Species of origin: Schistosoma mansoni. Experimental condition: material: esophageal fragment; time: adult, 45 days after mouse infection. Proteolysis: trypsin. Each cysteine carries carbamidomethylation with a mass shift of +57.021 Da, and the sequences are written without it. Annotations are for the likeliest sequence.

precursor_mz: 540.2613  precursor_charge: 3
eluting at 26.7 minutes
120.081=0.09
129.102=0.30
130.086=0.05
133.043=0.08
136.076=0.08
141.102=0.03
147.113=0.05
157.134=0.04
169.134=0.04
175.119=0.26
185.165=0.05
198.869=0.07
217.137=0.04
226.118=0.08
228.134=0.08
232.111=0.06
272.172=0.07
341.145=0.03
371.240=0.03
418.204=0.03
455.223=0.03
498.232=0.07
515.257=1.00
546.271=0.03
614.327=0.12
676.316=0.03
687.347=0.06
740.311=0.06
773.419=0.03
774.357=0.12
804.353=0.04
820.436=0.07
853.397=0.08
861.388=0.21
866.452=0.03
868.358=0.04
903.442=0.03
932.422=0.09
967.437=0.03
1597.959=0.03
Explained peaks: 133.043: C(cam) immonium, 157.134: a2, 175.119: y1, 226.118: int(PQ), 341.145: int(PQD), 418.204: y3, 498.232: y4-NH3, 515.257: y4, 614.327: y5, 687.347: b6, 774.357: y6, 861.388: y7, 932.422: y8
Candidate peptides:
* IAKDCVASCVPQDR 0.99
Chemical formula: C65H111N21O23S2 | Calculated monoisotopic mass: 1617.7603 Da | Precursor mass error: +1.1 ppm | Bond coverage: 7 of 13 | Protein match: DIF_5 (B8Y6H3) | Position in protein: 65-78 | Taxon: Schistosoma mansoni | Precursor neutral mass: 1617.762 Da